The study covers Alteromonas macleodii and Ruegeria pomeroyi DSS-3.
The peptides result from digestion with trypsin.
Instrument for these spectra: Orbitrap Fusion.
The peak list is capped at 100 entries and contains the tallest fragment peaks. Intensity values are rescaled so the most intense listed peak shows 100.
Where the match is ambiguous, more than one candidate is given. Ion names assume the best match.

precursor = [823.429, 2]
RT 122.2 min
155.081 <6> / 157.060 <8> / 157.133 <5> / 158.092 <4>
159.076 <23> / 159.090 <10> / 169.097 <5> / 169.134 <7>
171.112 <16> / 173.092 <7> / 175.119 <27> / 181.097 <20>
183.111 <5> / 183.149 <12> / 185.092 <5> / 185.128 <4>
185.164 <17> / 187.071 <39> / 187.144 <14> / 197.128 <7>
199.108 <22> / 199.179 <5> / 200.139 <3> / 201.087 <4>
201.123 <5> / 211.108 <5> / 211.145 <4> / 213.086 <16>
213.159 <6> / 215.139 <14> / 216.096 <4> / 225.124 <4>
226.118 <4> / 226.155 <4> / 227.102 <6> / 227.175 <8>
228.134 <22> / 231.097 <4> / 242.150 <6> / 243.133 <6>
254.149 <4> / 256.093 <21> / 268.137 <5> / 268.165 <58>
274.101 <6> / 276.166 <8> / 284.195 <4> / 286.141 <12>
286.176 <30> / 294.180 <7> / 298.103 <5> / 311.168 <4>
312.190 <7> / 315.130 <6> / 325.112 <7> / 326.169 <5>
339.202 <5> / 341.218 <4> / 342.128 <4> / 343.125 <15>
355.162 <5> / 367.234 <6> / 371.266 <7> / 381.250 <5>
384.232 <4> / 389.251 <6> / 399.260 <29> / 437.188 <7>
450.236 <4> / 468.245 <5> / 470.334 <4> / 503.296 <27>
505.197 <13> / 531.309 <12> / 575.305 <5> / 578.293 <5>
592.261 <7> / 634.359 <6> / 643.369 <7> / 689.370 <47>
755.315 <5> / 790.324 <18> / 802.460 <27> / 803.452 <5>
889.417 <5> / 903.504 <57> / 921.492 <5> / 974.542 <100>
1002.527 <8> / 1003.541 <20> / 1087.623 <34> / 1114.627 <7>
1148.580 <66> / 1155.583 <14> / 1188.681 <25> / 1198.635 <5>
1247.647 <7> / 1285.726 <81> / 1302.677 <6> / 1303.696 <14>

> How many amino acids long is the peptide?
It contains 15 residues.

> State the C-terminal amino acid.
Arginine (R)

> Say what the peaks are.
y1+ +R at 175.119 | y2+ +T at 276.166 | y3+ +L at 389.251 | y4+ +N at 503.296 | y5+ +W at 689.370 | y6+ +L at 802.460 | y7+ +T at 903.504 | y8+ +A at 974.542 | y9+ +I at 1087.623 | y10+ +T at 1188.681 | y11+ +P at 1285.726 | y11++ at 643.369 | b2+ +GE at 187.071 | b3+ +S at 274.101 | y1-NH3+ at 158.092 | y11-H2O++ at 634.359 | b3-H2O+ at 256.093 | b4-H2O+ at 343.125 | a2+ at 159.076 | internal-IA-CO at 157.133 | internal-PT-CO at 171.112 | internal-PT-H2O at 181.097 | internal-SP at 185.092 | internal-IA at 185.128 | internal-TI-CO at 187.144 | internal-TI-H2O at 197.128 | internal-PT at 199.108 | internal-NL-CO at 200.139 | internal-TI at 215.139 | internal-NL at 228.134 | internal-SPT at 286.141 | internal-PTI-H2O at 294.180 | internal-PTI at 312.190 | immonium W at 159.090

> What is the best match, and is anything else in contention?
1. GESSPTIATLWNLTR (0.99)
Probably mixed in: ATILVPDEYLGDVLK/2 at m/z 823.46, with b2+ at 173.092 | b3+ at 286.176 | b4+ at 399.260 | y10+ at 1148.580 | y11+ at 1247.647